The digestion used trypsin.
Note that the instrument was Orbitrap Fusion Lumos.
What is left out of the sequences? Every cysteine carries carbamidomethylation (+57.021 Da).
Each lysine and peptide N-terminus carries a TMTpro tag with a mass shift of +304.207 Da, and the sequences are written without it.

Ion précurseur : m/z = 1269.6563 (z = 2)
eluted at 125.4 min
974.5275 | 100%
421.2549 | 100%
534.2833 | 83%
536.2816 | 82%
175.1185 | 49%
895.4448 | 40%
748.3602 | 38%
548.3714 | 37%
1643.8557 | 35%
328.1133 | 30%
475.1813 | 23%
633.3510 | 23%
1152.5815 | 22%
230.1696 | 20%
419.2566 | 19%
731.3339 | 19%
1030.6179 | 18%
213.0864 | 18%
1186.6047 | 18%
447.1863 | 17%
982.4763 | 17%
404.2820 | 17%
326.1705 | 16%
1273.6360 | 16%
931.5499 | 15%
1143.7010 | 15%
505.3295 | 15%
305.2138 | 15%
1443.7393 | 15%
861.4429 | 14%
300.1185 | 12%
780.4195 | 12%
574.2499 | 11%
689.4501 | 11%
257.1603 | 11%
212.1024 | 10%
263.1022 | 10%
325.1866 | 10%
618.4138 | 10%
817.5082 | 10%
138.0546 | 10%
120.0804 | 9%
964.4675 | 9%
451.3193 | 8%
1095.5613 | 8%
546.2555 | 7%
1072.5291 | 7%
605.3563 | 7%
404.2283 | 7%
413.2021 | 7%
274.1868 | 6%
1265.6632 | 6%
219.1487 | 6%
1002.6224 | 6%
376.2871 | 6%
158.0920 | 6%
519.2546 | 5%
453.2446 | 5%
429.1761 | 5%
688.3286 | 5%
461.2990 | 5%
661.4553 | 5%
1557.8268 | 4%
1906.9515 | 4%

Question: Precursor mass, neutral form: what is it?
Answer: The m/z less the proton mass (1.00728), all multiplied by 2, is 2537.298 Da.

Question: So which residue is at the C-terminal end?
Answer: R (arginine).

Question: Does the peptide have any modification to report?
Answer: Modifications to report: none.

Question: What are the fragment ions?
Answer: 175.1185 = y1, 274.1868 = y2, 421.2549 = y3, 536.2816 = y4, 748.3602 = y6, 861.4429 = y7, 974.5275 = y8, 1186.6047 = y10, 1273.6360 = y11, 1443.7393 = y13, 1643.8557 = y15, 419.2566 = b1, 534.2833 = b2, 633.3510 = b3, 780.4195 = b4, 895.4448 = b5, 982.4763 = b6, 1095.5613 = b7, 1152.5815 = b8, 1265.6632 = b9, 158.0920 = y1-NH3, 257.1603 = y2-NH3, 404.2283 = y3-NH3, 519.2546 = y4-NH3, 731.3339 = y6-NH3, 1072.5291 = y9-NH3, 964.4675 = b6-H2O, 605.3563 = a3, 213.0864 = internal PD, 263.1022 = internal FD, 300.1185 = internal SPD, 326.1705 = internal PDL, 328.1133 = internal PDD, 413.2021 = internal ISPD, 475.1813 = internal PDDF, 574.2499 = internal PDDFV, 120.0804 = imm(F), 305.2138 = tag ion

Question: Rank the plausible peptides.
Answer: NDVFDSLGISPDLLPDDFVR [99%]

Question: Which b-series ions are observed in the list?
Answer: b1, b2, b3, b4, b5, b6, b7, b8 and b9.